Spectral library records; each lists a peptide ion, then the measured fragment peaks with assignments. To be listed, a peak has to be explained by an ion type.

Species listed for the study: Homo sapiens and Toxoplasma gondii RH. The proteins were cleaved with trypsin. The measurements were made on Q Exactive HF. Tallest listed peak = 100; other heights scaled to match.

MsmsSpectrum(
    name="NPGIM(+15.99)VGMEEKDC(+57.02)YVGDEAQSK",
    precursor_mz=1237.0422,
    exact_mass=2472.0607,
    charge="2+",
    peaks=[(212.104, 6, "b2"), (234.145, 3, "y2"), (269.125, 9, "b3"), (344.194, 5, "y3-H2O"), (345.178, 6, "y3-NH3"), (354.216, 5, "a4"), (362.205, 6, "y3"), (365.183, 3, "b4-NH3"), (382.211, 5, "b4"), (415.200, 10, "int(PGIM(+15.99))"), (433.241, 12, "y4"), (465.247, 3, "b5-CH4SO"), (512.217, 10, "b5-NH3"), (514.271, 3, "int(PGIM(+15.99)V)"), (529.244, 8, "b5"), (544.275, 6, "y5-H2O"), (562.285, 20, "y5"), (564.317, 3, "b6-CH4SO"), (600.320, 4, "a6"), (628.315, 5, "b6"), (677.312, 6, "y6"), (734.331, 64, "y7"), (816.384, 5, "b8"), (833.401, 28, "y8"), (972.916, 9, "y17++"), (996.463, 11, "y9"), (1047.436, 6, "b19-H2O++"), (1131.486, 7, "y20++"), (1148.020, 95, "y21-CH4SO++"), (1156.496, 51, "y10"), (1180.015, 53, "y21++"), (1205.036, 49, "precursor-CH4SO++"), (1271.520, 25, "y11"), (1399.613, 38, "y12"), (1528.648, 46, "y13"), (1845.764, 100, "y16"), (1944.811, 36, "y17")]
)
Certainty: firm